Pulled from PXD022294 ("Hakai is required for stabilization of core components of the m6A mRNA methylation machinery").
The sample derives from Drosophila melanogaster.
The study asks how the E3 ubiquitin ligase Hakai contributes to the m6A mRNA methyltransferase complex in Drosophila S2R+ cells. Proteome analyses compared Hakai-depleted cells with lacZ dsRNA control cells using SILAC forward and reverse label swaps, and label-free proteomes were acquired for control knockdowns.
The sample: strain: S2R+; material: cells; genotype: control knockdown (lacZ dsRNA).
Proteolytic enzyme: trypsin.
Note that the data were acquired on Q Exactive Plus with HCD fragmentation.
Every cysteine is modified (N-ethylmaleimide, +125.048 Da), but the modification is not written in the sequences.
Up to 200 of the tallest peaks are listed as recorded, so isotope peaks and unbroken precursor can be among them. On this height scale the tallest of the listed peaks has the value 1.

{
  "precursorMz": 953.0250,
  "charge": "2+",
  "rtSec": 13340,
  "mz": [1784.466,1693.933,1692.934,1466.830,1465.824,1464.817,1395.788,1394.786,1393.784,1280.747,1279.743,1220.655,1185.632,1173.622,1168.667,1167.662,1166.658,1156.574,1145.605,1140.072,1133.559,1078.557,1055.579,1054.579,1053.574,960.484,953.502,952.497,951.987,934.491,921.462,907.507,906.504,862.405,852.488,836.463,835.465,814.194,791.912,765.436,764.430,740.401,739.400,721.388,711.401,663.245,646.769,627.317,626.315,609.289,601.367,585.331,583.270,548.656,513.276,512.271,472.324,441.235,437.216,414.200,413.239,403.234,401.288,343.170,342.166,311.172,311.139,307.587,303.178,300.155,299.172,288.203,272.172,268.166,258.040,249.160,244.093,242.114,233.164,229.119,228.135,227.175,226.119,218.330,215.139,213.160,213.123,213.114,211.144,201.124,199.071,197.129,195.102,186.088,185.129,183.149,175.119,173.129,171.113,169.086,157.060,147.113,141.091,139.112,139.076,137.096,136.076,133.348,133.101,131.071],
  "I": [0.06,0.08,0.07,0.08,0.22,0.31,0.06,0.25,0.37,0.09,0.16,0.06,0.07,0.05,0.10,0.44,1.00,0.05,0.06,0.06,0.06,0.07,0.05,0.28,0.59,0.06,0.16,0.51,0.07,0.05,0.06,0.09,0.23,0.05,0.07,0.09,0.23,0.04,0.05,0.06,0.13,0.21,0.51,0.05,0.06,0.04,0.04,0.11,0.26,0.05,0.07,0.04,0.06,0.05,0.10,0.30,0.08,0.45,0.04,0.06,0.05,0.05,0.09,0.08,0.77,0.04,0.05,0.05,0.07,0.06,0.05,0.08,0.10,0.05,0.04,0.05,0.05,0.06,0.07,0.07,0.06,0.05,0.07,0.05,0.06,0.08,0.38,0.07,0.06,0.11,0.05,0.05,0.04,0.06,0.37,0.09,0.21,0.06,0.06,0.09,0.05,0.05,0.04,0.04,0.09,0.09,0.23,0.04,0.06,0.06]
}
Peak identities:
175.119  y1 +R
288.203  y2 +I
401.288  y3 +I
472.324  y4 +A
601.367  y5 +E
764.430  y6 +Y
835.465  y7 +A
906.504  y8 +A
1053.574  y9 +F
1166.658  y10 +I
1279.743  y11 +I
1393.784  y12 +N
1464.817  y13 +A
1692.934  y15 +EV
213.123  b2 +(+26)-SV
342.166  b3 +E
441.235  b4 +V
512.271  b5 +A
626.315  b6 +N
739.400  b7 +I
852.488  b8 +I
609.289  b6-NH3
721.388  b7-H2O
185.129  a2
413.239  a4
711.401  a7
171.113  internal VA
186.088  internal AN
201.124  internal VE-CO
227.175  internal II
228.135  internal NI
229.119  internal VE
299.172  internal ANI
300.155  internal EVA
403.234  internal IFAA
414.200  internal EVAN
136.076  Imm-Y
343.170  b3 13C
513.276  b5 13C
627.317  b6 13C
740.401  b7 13C
765.436  y6 13C
836.463  y7 13C
907.507  y8 13C
1054.579  y9 13C
1055.579  y9 13C2
1167.662  y10 13C
1168.667  y10 13C2
1280.747  y11 13C
1394.786  y12 13C
1395.788  y12 13C2
1465.824  y13 13C
1466.830  y13 13C2
1693.933  y15 13C
Ranking: {"(+26)-SVEVANIIFAAYEAIIR": 0.85, "something unlisted": 0.15}
Calculated monoisotopic mass: 1904.0407 Da | Precursor mass error: -2.8 ppm | Matched intensity: 73% | Observed mass: 1904.035 Da